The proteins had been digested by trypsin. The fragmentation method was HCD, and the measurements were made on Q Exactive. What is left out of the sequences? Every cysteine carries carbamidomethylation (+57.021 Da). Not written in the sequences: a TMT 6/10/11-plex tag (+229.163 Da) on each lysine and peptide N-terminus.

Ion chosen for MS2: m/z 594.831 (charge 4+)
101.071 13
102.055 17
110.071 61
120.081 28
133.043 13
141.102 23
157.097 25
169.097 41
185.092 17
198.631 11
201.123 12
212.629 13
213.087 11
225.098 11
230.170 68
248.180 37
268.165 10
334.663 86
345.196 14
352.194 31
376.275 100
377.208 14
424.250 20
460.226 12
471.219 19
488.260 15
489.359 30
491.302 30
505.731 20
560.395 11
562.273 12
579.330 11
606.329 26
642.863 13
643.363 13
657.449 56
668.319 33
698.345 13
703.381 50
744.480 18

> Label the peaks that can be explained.
y1+ +K	376.275
y2+ +L	489.359
y3+ +A	560.395
y4+ +P	657.449
y5+ +S	744.480
b2+ +GH	424.250
b2++	212.629
b4+ +ED	668.319
b4++	334.663
b6++ +IC	471.219
b7-H2O++	505.731
b8-H2O++	562.273
int PA-CO	141.102
int SP-CO	157.097
int PA	169.097
int SP	185.092
int SL	201.123
int HS	225.098
imm Q	101.071
imm E	102.055
imm H	110.071
imm C(cam)	133.043
cleaved tag	230.170

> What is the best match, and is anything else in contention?
GHEDICSLLLQHSPALK
Conf.: 99%
Competing matches: nothing close

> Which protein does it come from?
Ankyrin repeat domain-containing protein 39 (Ankrd39, Q9D2X0), residues 141 to 157.

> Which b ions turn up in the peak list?
b2, b4 and b6.

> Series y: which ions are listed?
y1, y2, y3, y4 and y5.

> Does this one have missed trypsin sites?
No missed cleavages.